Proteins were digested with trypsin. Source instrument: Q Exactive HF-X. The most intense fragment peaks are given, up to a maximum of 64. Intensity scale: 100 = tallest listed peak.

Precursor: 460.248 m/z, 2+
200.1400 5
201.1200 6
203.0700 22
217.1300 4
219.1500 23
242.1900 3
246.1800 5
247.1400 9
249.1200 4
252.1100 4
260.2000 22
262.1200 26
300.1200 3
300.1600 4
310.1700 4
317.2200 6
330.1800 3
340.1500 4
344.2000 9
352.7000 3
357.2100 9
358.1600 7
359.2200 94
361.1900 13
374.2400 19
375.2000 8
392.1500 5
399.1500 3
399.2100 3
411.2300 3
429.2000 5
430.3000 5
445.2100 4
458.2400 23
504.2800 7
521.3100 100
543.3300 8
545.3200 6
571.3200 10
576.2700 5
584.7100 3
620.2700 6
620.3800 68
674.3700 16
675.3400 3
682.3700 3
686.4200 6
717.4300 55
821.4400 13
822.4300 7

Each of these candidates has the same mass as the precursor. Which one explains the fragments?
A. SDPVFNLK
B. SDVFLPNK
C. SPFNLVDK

Best fit: A

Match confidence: confident
Fragment ions: 521.3100 (y4), 359.2200 (y6++), 620.3800 (y5), 717.4300 (y6), 262.1200 (int. FN), 458.2400 (int. PVFN), 203.0700 (b2), 260.2000 (y2), 374.2400 (y3), 361.1900 (int. VFN), 344.2000 (int. PVF), 357.2100 (y3-NH3), 504.2800 (y4-NH3), 300.1200 (b3)